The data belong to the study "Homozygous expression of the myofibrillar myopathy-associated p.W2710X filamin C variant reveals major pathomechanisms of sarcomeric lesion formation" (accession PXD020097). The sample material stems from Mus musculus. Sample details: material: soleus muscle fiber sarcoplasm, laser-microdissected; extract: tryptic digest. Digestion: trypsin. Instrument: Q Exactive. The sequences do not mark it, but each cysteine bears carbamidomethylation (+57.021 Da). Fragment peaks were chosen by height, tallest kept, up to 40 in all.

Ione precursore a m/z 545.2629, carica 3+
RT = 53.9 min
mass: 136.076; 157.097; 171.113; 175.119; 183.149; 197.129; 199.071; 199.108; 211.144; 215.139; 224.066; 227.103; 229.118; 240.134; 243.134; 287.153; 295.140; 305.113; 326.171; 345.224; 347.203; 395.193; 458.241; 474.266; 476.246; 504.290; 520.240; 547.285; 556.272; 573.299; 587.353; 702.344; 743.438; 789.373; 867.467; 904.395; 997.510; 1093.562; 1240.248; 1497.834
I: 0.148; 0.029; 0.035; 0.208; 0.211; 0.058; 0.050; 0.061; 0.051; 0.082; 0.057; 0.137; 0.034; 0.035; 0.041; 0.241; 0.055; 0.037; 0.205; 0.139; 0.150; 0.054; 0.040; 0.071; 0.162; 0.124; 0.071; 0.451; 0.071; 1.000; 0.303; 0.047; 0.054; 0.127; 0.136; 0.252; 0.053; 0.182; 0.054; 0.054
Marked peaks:
m/z 175.119: y1 +R
m/z 347.203: y3 +TA
m/z 476.246: y4 +E
m/z 573.299: y5 +P
m/z 287.153: y5(2+)
m/z 702.344: y6 +E
m/z 789.373: y7 +S
m/z 395.193: y7(2+)
m/z 904.395: y8 +D
m/z 520.240: b5
m/z 458.241: y4-H2O
m/z 556.272: y5-NH3
m/z 171.113: internal GI
m/z 183.149: internal PL-CO
m/z 199.108: internal EP-CO
m/z 211.144: internal PL
m/z 227.103: internal EP
m/z 229.118: internal LD
m/z 326.171: internal PLD
m/z 136.076: Y immonium
Ranked matches:
#1 YGIGEPLDSEPETAR - 0.99
Molecular formula: C70H108N18O27; Protein: Titin (Ttn, A2ASS6); Protein's organism: Mus musculus; Stretches of unproven order: Y1-E5, P6-L7, T13-A14